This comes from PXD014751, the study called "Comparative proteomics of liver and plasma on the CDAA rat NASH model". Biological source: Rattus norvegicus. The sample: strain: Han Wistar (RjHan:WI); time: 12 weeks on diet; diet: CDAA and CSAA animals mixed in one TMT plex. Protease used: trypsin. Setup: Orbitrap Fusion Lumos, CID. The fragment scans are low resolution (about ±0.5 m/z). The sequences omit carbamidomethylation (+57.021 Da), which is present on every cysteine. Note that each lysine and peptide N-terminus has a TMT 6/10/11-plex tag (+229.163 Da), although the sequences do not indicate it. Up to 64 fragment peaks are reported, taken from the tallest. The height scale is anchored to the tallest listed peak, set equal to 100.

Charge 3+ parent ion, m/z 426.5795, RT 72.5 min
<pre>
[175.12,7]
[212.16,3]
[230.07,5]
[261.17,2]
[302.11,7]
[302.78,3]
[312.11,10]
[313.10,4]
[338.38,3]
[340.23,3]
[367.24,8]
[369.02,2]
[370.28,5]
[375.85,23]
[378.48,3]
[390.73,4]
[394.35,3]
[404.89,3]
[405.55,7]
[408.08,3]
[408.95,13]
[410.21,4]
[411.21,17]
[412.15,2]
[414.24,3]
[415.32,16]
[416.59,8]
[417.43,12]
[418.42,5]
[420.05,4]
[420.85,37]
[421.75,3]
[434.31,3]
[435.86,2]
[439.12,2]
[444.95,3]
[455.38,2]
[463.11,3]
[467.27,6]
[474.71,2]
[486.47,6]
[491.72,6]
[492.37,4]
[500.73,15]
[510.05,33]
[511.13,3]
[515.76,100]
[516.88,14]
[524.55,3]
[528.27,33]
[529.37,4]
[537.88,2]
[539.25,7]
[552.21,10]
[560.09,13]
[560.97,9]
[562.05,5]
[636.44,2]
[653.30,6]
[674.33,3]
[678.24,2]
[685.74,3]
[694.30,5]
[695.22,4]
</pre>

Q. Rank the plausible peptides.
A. ANLPNQVHR
ID confidence: confident, 99%

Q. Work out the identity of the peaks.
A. [(175.12, "y1+"), (312.11, "y2+"), (375.85, "y6++"), (411.21, "y3+"), (412.15, "y3+ iso1"), (415.32, "b2+"), (420.85, "precursor-H2O+++"), (528.27, "b3+"), (529.37, "b3+ iso1"), (539.25, "y4+"), (552.21, "b8++"), (653.30, "y5+")]